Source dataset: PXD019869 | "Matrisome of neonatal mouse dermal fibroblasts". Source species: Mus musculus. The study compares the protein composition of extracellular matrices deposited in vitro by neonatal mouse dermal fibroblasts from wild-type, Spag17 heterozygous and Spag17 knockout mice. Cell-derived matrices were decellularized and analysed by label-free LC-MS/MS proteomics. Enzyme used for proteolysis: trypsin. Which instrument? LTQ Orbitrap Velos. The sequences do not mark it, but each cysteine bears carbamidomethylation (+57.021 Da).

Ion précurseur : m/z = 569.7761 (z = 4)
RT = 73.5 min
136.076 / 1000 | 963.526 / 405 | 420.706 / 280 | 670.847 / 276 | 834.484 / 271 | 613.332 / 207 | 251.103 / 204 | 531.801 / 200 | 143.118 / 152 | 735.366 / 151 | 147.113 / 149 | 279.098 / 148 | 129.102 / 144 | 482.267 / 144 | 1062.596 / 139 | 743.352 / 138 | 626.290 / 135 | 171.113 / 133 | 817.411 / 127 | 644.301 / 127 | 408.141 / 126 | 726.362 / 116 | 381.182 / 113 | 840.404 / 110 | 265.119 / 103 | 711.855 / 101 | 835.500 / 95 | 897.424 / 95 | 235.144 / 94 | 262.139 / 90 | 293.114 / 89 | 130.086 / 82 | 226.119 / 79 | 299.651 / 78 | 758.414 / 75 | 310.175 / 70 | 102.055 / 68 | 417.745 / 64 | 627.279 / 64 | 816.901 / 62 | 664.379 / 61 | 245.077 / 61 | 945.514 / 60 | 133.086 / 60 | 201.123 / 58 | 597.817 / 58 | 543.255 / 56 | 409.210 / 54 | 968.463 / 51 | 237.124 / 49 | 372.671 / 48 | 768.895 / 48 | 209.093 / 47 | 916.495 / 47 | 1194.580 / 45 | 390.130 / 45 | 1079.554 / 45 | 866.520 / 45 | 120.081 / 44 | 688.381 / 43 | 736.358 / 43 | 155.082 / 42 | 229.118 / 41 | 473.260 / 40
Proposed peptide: NKDQGTYEDYVEGLRVFDK
Assignment confidence: 99%
Mods: none | Chemical formula: C100H150N26O35 | Calculated monoisotopic mass: 2275.0757 Da | Bonds covered: 12 of 18 | Residues the ladder does not order: N1-G5, G13-L14, R15-V16
Fragment annotation: y1 +K (147.113); y2 +D (262.139); y3 +F (409.210); y5 +RV (664.379); y7 +GL (834.484); y7(2+) (417.745); y8 +E (963.526); y8(2+) (482.267); y9 +V (1062.596); y9(2+) (531.801); y10(2+) +Y (613.332); y11(2+) +D (670.847); y12(2+) +E (735.366); y13(2+) +Y (816.901); b5 (543.255); b6 +T (644.301); y1-18 (129.102); y1-17 (130.086); y8-18 (945.514); y8-18(2+) (473.260); y12-18(2+) (726.362); b2-17 (226.119); b6-18 (626.290); b6-17 (627.279); internal GL-28 (143.118); internal GL (171.113); internal VE-28 (201.123); internal VE (229.118); internal TY-28 (237.124); internal ED (245.077); internal DY-28 (251.103); internal TY (265.119); internal DY (279.098); internal YE (293.114); internal YED-18 (390.130); internal YED (408.141); Imm-E (102.055); Imm-F (120.081); Imm-Y (136.076)